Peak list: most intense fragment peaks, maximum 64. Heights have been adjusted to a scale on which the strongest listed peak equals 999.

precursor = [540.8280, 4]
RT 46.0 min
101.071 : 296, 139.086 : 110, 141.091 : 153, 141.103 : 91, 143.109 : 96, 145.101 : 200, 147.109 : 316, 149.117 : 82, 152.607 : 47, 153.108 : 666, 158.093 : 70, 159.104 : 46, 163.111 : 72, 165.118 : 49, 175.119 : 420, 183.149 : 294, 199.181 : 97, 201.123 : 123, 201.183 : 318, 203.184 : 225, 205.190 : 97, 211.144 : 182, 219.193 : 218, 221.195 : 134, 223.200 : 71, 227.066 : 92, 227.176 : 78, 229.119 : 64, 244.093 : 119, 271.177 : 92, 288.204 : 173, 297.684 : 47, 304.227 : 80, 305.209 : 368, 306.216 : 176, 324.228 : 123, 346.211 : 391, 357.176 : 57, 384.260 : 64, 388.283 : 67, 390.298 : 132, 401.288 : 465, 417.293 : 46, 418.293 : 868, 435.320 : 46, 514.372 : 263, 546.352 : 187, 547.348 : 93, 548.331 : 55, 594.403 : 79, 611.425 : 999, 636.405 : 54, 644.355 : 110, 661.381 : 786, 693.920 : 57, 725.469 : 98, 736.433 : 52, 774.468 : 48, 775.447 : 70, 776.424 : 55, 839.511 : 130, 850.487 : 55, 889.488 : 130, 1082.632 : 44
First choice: (itraq8)-LQDLDK(itraq8)NNPILLR
P(correct): 0.99
Chemical formula: C82[13C]14H166N26[15N]2O27
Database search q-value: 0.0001
Explained peaks: 101.07 [Imm-Q] | 158.09 [y(1)-17] | 175.12 [y(1)] | 183.15 [internal PI-28] | 199.18 [internal IL-28] | 201.12 [internal DL-28] | 211.14 [internal PI] | 227.18 [internal IL] | 229.12 [internal DL] | 244.09 [internal QD] | 271.18 [y(2)-17] | 288.20 [y(2)] | 306.22 [y(5)^2] | 324.23 [internal PIL] | 357.18 [internal QDL] | 384.26 [y(3)-17] | 390.30 [a(1)] | 401.29 [y(3)] | 418.29 [b(1)] | 514.37 [y(4)] | 546.35 [b(2)] | 547.35 [internal K(itraq8)N] | 594.40 [y(5)-17] | 611.43 [y(5)] | 636.41 [y(8)^2] | 644.36 [b(3)-17] | 661.38 [b(3)] | 693.92 [y(9)^2] | 725.47 [y(6)] | 774.47 [b(4)] | 775.45 [b(8)^2] | 776.42 [internal DK(itraq8)NN] | 839.51 [y(7)] | 889.49 [b(5)]

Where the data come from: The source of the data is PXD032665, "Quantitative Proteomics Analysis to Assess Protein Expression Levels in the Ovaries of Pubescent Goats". Sample species: Capra hircus. The sample: strain: Anhui white goat; material: ovary; itraq mix: prepubertal and pubertal ovaries. The protease here was trypsin. For these measurements the instrument was Q Exactive HF.